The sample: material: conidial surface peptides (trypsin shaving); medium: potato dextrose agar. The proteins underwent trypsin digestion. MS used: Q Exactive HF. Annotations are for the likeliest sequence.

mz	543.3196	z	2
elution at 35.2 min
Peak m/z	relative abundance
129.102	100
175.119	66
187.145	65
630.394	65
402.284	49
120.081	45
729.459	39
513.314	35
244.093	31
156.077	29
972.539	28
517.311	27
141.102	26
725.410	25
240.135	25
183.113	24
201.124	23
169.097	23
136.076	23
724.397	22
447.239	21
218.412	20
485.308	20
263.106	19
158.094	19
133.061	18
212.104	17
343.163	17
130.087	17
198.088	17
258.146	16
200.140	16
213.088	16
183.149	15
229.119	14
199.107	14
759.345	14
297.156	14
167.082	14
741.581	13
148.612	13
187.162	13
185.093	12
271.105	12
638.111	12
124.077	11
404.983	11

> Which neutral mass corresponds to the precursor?
It is 1084.625 Da, since (m/z − 1.00728) × 2 gives that value.

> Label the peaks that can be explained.
175.119: y_1
402.284: y_3
517.311: y_4
630.394: y_5
729.459: y_6
972.539: y_8
229.119: b_2
158.094: y_1-NH3
201.124: a_2
343.163: internal DQV

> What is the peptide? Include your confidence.
- IDQVLDKVR [99%]

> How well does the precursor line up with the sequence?
Against the calculated m/z of 543.3193, the error is +0.5 ppm.

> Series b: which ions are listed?
b2.

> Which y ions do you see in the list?
y1, y3, y4, y5, y6 and y8.

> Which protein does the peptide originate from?
Cytoskeletal adapter protein sagA (ABL_00339, A0A100I2Z4, Aspergillus niger), residues 136 to 144 (shared; other genes: 5).